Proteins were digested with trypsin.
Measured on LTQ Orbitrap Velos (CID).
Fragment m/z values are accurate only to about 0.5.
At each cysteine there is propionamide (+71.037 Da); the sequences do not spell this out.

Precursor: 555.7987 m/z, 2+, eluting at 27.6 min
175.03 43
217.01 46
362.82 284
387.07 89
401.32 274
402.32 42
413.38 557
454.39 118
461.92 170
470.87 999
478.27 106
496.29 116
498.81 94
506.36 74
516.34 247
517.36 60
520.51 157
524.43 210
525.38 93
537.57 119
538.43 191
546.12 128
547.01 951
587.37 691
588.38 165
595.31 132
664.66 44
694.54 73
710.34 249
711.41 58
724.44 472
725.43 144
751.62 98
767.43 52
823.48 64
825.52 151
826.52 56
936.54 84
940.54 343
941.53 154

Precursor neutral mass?
M = (m/z − 1.00728) × 2 = 1109.583 Da.

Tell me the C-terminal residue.
Arginine, R.

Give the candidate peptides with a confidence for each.
AVDTHADLLR (99%)

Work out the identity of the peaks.
175.03: y1, 401.32: y3, 516.34: y4, 587.37: y5, 724.44: y6, 362.82: y6^2+, 825.52: y7, 413.38: y7^2+, 940.54: y8, 470.87: y8^2+, 520.51: y9^2+, 387.07: b4, 595.31: b6, 710.34: b7, 823.48: b8, 936.54: b9, 461.92: y8-H2O^2+, 506.36: b5-H2O, 496.29: a5, 547.01: precursor-H2O^2+, 402.32: y3 M+1, 517.36: y4 M+1, 588.38: y5 M+1, 711.41: b7 M+1, 725.43: y6 M+1, 826.52: y7 M+1, 941.53: y8 M+1

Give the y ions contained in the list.
y1, y3, y4, y5, y6, y7, y8 and y9.

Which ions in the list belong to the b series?
b4, b6, b7, b8 and b9.

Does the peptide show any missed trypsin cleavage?
There are none.